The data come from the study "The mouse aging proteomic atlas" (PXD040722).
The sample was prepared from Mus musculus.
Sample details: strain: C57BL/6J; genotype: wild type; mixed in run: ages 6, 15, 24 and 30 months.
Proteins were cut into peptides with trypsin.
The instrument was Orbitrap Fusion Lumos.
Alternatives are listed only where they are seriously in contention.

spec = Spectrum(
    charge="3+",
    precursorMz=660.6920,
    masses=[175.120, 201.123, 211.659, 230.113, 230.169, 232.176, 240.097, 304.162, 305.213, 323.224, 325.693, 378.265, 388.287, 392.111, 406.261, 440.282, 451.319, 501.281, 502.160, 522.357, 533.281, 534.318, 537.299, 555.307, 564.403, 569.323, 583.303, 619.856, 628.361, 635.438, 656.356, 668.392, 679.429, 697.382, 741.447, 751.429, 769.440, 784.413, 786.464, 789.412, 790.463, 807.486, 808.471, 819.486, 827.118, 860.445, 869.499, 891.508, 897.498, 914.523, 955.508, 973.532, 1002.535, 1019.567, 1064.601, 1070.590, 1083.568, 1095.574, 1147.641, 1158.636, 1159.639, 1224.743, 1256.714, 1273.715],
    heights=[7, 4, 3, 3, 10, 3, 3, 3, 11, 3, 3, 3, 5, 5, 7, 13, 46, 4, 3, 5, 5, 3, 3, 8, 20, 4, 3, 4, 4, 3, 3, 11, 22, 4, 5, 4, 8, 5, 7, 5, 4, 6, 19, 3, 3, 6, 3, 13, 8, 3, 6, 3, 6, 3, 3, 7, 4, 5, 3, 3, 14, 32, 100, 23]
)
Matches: {"[TMTpro]-LSYTQQM[Oxidation]EDLK[TMTpro]": "secure, 99%"}
Modifications: a TMTpro tag on the N-terminus, oxidation on M7 and a TMTpro tag on K11 | Molecular formula: C74[13C]14H144N16[15N]4O28S | Mass error: +0.6 ppm | Intensity explained: 35% | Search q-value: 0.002 | Taxon: Mus musculus | Order taken from the database: L1-Y3
Labelled peaks:
305.213	intact tag
392.111	internal M[Oxidation]ED
451.319	y1+
533.281	y6-H2O++
564.403	y2+
668.392	b3+
679.429	y3+
741.447	a4+
751.429	b4-H2O+
769.440	b4+
790.463	y4-H2O+
808.471	y4+
869.499	a5+
891.508	y5-CH4SO+
897.498	b5+
955.508	y5+
1019.567	y6-CH4SO+
1083.568	y6+